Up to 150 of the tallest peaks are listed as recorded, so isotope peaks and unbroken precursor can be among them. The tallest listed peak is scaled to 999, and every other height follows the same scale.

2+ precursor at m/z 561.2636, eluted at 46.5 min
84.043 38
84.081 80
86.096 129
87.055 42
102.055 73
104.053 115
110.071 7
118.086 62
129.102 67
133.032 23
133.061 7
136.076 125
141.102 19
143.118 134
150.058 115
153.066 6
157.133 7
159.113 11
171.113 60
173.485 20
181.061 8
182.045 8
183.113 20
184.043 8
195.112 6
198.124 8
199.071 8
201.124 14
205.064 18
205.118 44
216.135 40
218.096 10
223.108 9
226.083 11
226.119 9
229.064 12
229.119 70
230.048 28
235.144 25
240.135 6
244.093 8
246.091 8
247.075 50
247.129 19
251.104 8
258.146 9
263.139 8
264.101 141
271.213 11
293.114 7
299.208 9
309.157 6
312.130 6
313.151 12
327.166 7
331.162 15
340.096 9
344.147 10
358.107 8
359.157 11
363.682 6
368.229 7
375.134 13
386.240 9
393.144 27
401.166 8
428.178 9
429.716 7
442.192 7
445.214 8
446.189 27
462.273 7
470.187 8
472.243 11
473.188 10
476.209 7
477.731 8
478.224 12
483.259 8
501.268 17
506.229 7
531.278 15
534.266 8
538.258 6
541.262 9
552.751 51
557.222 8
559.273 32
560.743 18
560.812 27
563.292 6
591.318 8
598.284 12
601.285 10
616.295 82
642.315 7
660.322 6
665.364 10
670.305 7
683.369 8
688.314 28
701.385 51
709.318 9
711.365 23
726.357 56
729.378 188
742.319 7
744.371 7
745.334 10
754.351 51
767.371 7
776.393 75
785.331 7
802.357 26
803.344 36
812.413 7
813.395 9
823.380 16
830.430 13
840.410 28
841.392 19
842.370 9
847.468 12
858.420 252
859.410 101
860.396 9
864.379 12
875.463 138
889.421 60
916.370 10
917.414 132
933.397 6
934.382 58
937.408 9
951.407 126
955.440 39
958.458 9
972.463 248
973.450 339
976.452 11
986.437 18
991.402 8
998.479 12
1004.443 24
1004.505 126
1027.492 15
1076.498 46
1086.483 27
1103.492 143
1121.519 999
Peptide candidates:
* GLSKDDIENM, secure
Mods: none
Formula: C45H76N12O19S
Calculated monoisotopic mass: 1120.5070 Da
Precursor mass error: +5.0 ppm
Cleavages seen: 8 of 9
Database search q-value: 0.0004
Species: Homo sapiens
Stretches of unproven order: G1-L2
Ions assigned: 84.081 is imm K-NH3, 86.096 is imm L/I, 87.055 is imm N, 102.055 is imm E, 104.053 is imm M, 143.118 is a2, 150.058 is y1, 171.113 is b2, 240.135 is b3-H2O, 246.091 is y2-H2O, 247.075 is y2-NH3, 258.146 is b3, 264.101 is y2, 313.151 is int. SKD-H2O, 331.162 is int. SKD, 344.147 is int. DDI, 359.157 is int. KDD, 368.229 is b4-H2O, 375.134 is y3-H2O, 386.240 is b4, 393.144 is y3, 429.716 is b8^2, 446.189 is int. SKDD, 472.243 is int. KDDI, 473.188 is int. DDIE, 476.209 is y8^2, 477.731 is b9-H2O^2, 478.224 is b9-NH3^2, 483.259 is b5-H2O, 501.268 is b5, 506.229 is y4, 552.751 is prec-NH3^2, 598.284 is b6-H2O, 616.295 is b6, 701.385 is a7, 711.365 is b7-H2O, 729.378 is b7, 830.430 is a8, 840.410 is b8-H2O, 841.392 is b8-NH3, 858.420 is b8, 864.379 is y7, 933.397 is y8-H2O, 934.382 is y8-NH3, 951.407 is y8, 955.440 is b9-NH3, 972.463 is b9, 1121.519 is prec
Likely also present: YVDRGYYSV, charge 2, m/z 561.27; its peaks: 118.086 is y1, 205.118 is y2, 263.139 is b2, 534.266 is b4, 744.371 is y6, 754.351 is b6, 917.414 is b7, 958.458 is y8, 1004.443 is b8

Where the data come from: Species of origin: Homo sapiens. Experimental condition: run type: fraction series; strain: SK-N-MC expressing HLA-A*02:01; material: cells; health: Ewing sarcoma; treatment: untreated; extract: HLA class I peptides (bb7.2 immunoprecipitation); fraction: 6. Digestion enzyme: none used. The instrument used was Orbitrap Fusion.